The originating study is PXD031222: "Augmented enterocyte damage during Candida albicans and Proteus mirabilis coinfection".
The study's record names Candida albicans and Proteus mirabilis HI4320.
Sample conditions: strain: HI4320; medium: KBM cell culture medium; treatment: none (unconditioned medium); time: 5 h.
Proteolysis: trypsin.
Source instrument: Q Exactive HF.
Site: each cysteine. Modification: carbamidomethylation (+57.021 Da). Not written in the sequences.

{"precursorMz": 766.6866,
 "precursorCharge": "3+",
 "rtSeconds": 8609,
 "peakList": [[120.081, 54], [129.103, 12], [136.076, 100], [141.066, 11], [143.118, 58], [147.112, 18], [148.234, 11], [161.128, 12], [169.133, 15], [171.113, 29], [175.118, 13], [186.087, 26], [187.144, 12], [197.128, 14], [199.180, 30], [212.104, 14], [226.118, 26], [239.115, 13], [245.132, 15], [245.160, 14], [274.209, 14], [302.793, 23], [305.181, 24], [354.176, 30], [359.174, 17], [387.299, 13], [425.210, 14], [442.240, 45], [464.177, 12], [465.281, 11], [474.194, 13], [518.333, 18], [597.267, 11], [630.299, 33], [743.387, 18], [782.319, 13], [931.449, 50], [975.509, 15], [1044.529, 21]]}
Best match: GLGCANAFDANYLGMLGMHGTK
How sure: fairly high
Theoretical neutral mass: 2297.0391 Da | Bond coverage: 8 of 21 | Protein: Acetolactate synthase (ilvG, B4F1U0) | Species: Proteus mirabilis | Observed mass: 2297.038 Da | Stretches of unproven order: G1-L2, G3-Y12, G14-M15, G17-M18, G20-T21
Ions assigned:
imm(F) 120.081
y1-H2O 129.103
imm(Y) 136.076
a2 143.118
y1 147.112
b2 171.113
AN internal 186.087
ML internal 245.132
y3 305.181
GMLG internal 359.174
y4-NH3 425.210
y4 442.240
DANY internal 464.177
y6 630.299
y7 743.387
y9 931.449
y10 1044.529